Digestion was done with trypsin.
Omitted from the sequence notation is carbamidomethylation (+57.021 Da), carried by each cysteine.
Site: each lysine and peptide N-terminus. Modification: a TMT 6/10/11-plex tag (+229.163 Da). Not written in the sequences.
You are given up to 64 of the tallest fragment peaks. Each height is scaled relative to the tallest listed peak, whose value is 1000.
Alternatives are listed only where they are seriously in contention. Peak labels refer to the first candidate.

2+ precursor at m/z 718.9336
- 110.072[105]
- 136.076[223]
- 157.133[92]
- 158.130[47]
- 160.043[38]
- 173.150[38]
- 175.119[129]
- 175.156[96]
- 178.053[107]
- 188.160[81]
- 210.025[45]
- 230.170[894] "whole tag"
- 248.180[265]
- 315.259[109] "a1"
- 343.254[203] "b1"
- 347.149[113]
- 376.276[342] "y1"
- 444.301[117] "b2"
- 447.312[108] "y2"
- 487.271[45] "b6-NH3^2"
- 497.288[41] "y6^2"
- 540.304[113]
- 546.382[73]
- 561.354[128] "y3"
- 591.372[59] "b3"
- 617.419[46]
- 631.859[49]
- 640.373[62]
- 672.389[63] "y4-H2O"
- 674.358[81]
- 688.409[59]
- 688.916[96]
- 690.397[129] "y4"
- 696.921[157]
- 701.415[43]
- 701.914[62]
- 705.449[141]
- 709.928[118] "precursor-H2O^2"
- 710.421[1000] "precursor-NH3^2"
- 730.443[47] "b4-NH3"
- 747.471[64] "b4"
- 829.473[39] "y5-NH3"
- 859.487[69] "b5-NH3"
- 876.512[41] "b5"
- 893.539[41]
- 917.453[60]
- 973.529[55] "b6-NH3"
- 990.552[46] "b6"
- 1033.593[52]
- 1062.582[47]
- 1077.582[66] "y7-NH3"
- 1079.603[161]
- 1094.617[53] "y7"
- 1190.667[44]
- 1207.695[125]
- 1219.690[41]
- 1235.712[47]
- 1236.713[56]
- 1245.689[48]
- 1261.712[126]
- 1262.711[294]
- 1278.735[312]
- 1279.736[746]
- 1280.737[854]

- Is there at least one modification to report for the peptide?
  The answer is no.

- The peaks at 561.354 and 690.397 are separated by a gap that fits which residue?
  The difference is 129.043, which corresponds to glutamate (E), residue mass 129.043.

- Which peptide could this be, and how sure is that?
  {"LTFRENAK": 0.99}

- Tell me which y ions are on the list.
  y1, y2, y3, y4, y6 and y7.

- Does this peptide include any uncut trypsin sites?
  It contains 1, located after R4.

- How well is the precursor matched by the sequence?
  The calculated m/z is 718.9349, so the error is -1.8 ppm.

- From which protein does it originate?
  Microtubule-associated protein tau (MAPT, P10636), residues 693 to 700.